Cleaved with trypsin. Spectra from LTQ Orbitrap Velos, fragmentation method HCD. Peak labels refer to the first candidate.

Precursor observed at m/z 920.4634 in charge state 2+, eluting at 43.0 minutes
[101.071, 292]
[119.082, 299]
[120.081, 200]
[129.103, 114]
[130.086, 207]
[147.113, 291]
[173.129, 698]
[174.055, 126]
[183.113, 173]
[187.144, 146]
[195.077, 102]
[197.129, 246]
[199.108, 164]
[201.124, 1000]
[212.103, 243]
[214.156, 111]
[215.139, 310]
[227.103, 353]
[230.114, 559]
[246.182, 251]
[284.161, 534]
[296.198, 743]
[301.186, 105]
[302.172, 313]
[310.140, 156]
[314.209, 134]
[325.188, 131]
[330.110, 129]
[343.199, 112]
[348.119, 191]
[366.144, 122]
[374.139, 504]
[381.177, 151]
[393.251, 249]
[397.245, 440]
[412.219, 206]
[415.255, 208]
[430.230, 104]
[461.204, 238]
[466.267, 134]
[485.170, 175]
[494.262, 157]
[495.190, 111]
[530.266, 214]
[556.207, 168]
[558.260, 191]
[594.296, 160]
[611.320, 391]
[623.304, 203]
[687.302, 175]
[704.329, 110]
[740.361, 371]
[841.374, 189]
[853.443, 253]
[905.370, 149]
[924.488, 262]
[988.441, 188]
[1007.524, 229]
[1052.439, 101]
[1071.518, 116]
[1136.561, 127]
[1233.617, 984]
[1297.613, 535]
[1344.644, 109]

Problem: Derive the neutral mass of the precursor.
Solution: Subtract 1.00728 from the m/z and multiply the result by 2: 1838.912 Da.

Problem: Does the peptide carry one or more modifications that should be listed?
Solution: Yes. To report: oxidation on M8 and dioxidation on W12.

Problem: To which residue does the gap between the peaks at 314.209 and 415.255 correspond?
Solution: Observed 101.046, residue mass 101.048, matched to threonine (T).

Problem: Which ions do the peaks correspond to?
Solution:
imm(Q) 101.071
imm(F) 120.081
y1-H2O+ 129.103
y1-NH3+ 130.086
y1+ 147.113
a2+ 173.129
b2-H2O+ 183.113
internal-LT-CO 187.144
internal-LT-H2O 197.129
internal-PE-CO 199.108
b2+ 201.124
internal-TQ-H2O 212.103
internal-LT 215.139
internal-PE 227.103
internal-TQ 230.114
y2+ 246.182
internal-SLT-H2O 284.161
b3-H2O+ 296.198
internal-SLT 302.172
b3+ 314.209
internal-LTQ-H2O 325.188
internal-EW[Dioxidation]-H2O 330.110
internal-LTQ 343.199
internal-EW[Dioxidation] 348.119
internal-W[Dioxidation]F 366.144
internal-PEM[Oxidation] 374.139
y3+ 393.251
b4-H2O+ 397.245
b4+ 415.255
internal-SLTQ 430.230
internal-LEW[Dioxidation] 461.204
internal-EW[Dioxidation]F 495.190
internal-PEM[Oxidation]AL 558.260
y4-NH3+ 594.296
y4+ 611.320
internal-PEM[Oxidation]ALE 687.302
y11-H2O++ 704.329
y5+ 740.361
y6+ 853.443
y7+ 924.488
y8-CH4SO+ 1007.524
y8+ 1071.518
y9-CH4SO+ 1136.561
y10-CH4SO+ 1233.617
y10+ 1297.613

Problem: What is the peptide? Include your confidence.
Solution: LSLTQPEM[Oxidation]ALEW[Dioxidation]FVK
Assignment confidence: 90%